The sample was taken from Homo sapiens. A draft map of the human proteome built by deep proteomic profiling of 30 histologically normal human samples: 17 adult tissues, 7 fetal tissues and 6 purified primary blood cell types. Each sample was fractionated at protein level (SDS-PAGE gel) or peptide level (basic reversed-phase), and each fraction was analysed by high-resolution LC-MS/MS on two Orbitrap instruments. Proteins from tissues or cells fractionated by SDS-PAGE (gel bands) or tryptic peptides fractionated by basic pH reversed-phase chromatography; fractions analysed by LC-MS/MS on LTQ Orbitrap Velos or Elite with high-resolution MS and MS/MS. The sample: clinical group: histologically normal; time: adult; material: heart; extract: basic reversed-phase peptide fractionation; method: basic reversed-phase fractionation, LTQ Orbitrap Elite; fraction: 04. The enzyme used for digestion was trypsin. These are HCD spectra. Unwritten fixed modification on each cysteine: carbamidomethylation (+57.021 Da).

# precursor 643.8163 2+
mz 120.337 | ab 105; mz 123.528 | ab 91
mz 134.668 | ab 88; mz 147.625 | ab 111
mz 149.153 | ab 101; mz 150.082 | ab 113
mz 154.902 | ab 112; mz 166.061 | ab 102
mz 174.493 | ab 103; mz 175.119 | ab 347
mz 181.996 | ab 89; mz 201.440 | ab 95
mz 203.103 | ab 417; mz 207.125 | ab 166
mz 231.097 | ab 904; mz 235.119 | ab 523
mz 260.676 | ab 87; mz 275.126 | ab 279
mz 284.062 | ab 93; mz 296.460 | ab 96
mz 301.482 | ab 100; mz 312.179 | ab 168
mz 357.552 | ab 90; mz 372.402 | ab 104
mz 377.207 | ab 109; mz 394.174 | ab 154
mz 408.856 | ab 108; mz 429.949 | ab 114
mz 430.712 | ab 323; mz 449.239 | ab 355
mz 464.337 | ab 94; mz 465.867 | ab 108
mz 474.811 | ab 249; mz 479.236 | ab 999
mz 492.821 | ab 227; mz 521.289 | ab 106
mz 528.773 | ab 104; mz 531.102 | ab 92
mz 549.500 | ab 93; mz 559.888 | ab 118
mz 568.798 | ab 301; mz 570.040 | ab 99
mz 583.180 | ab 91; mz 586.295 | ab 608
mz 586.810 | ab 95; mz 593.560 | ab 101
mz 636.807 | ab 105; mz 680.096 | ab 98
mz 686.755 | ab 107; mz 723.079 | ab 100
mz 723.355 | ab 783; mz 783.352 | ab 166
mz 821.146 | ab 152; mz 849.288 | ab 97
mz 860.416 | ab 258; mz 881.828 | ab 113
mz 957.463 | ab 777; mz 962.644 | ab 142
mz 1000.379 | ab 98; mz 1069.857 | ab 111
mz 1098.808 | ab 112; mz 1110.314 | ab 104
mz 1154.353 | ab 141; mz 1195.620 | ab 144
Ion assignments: y1 175.12 | y2 312.18 | y3 449.24 | y4 586.30 | y5 723.36 | y6 860.42 | y6++ 430.71 | y7 957.46 | y7++ 479.24 | y8++ 528.77 | b2 231.10 | a2 203.10 | PH-CO internal 207.13 | PH internal 235.12 | HH internal 275.13 | PHHHHH internal 783.35
Interpretation: TEVPHHHHHR, probability 0.99
Modifications: none | Molecular formula: C55H79N23O14 | Mass error: +0.3 ppm | Protein match: Sarcoplasmic reticulum histidine-rich calcium-binding protein (HRC, P23327) | Protein's organism: Homo sapiens | Order not shown by the fragments: T1-E2